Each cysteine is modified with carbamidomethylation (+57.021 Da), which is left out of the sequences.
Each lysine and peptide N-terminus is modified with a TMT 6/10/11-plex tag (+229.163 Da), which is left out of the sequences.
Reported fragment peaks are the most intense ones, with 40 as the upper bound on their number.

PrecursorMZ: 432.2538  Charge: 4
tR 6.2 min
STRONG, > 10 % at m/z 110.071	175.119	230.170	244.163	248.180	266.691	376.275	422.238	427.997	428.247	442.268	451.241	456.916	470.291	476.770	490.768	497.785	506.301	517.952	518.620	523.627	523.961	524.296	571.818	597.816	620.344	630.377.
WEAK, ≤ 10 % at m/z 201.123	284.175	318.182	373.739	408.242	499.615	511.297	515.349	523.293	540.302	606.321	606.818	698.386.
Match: TRPMQHVDRK
Confidence: 99%
Lower-ranked matches: n/a
Calculated monoisotopic mass: 1724.9874 Da
Share of listed intensity explained: 54%
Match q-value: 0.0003
From protein: Globin-sensor domain-containing protein (CTHT_0003760, G0RZQ1)
Residues: 6-15
Species: Chaetomium thermophilum
Neutral mass: 1724.986 Da
Order not shown by the fragments: T1-R2
Fragment ions:
376.28: y1
266.69: y2^2
373.74: y4^2
442.27: y5^2
506.30: y6^2
571.82: y7^2
620.34: y8^2
244.16: b2^2
422.24: b5^2
490.77: b6^2
540.30: b7^2
597.82: b8^2
515.35: y2-17
630.38: y3-17
497.79: y6-17^2
470.29: b2-17
284.18: b3-17^2
428.00: prec-17^4
110.07: Imm-H
230.17: tag ion
428.25: prec-17^4 M+1

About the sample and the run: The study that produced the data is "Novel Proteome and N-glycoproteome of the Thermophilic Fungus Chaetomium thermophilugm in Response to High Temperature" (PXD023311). The sample was prepared from Thermochaetoides thermophila. Sample details: strain: CGMCC 3.17990; material: mycelium; medium: CCM medium; time: 3 days growth; temperature: 30, 50 and 55 °C mixed in one TMT set; fraction: 6. The protease here was trypsin. Fragmentation by HCD; spectra measured on Q Exactive Plus.